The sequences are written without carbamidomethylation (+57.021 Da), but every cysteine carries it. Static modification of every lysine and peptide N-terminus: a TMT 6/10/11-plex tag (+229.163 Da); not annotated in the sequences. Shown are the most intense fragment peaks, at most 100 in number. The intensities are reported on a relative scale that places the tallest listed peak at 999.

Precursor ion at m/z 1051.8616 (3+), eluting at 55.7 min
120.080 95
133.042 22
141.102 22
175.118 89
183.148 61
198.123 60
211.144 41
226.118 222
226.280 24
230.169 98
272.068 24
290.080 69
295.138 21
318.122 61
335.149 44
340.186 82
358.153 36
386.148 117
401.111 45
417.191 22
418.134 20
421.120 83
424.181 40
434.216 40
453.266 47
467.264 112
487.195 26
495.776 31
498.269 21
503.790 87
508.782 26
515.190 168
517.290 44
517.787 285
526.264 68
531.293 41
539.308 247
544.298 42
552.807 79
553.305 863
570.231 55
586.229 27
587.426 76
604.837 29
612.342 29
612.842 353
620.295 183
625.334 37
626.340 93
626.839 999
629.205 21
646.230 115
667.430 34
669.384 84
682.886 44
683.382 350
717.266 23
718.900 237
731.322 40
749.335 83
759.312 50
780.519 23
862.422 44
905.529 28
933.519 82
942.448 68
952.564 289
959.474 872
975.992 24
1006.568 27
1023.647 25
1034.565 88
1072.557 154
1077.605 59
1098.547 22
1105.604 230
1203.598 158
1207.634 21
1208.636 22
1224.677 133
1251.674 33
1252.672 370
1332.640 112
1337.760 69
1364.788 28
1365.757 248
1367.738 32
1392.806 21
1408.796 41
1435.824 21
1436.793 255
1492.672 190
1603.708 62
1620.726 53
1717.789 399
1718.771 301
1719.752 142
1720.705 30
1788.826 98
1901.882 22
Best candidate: KCGETAFIAPQCEMIPIEWVCR - very strong
Formula: C133[13C]8H223N33[15N]2O38S4 | Bond coverage: 19 of 21 | Protein: Bifunctional phosphoribosylaminoimidazole carboxylase/phosphoribosylaminoimidazole succinocarboxamide synthetase (PAICS, P22234) | Measured neutral mass: 3152.563 Da
Peak labels: {"b7²⁺": 626.84, "y7": 959.47, "b6²⁺": 553.31, "y13": 1717.79, "b7": 1252.67, "b8²⁺": 683.38, "b5²⁺": 517.79, "b9": 1436.79, "b8": 1365.76, "b9²⁺": 718.90, "b6": 1105.60, "PQ internal": 226.12, "y11": 1492.67, "y4": 620.30, "PQCE internal": 515.19, "y9": 1203.60, "y8": 1072.56, "a7": 1224.68, "PQC internal": 386.15, "PQCEM internal": 646.23, "b4²⁺": 467.26, "y10": 1332.64, "intact tag": 230.17, "y14": 1788.83, "immonium F": 120.08, "y1": 175.12, "b5": 1034.57, "CEM internal": 421.12, "y5": 749.34, "b4": 933.52, "PIE internal": 340.19, "b1": 587.43, "a8": 1337.76, "CE internal": 290.08, "y7-NH3": 942.45, "PIEW internal": 526.26, "y12-NH3": 1603.71, "y2-NH3": 318.12, "IP-CO internal": 183.15, "PQ-CO internal": 198.12, "a6": 1077.61, "y12": 1620.73, "PQCEMI internal": 759.31, "IPIE internal": 453.27, "y2": 335.15, "y6": 862.42, "b6-H2O²⁺": 544.30, "IP internal": 211.14, "a9": 1408.80, "y5-H2O": 731.32, "y3": 434.22, "PIEWV internal": 625.33, "a4": 905.53, "a5": 1006.57, "b5-H2O²⁺": 508.78, "b13²⁺": 975.99, "CE-H2O internal": 272.07, "immonium C(cam)": 133.04, "y3-NH3": 417.19}

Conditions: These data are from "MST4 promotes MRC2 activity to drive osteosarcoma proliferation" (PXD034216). Sample source (organism): Homo sapiens. Experimental condition: strain: SaOS-2; material: osteosarcoma cells; tmt mix: MST4 overexpression and empty vector control, three replicates each. Proteins were cut into peptides with trypsin. How were the spectra acquired? On Orbitrap Fusion, using HCD.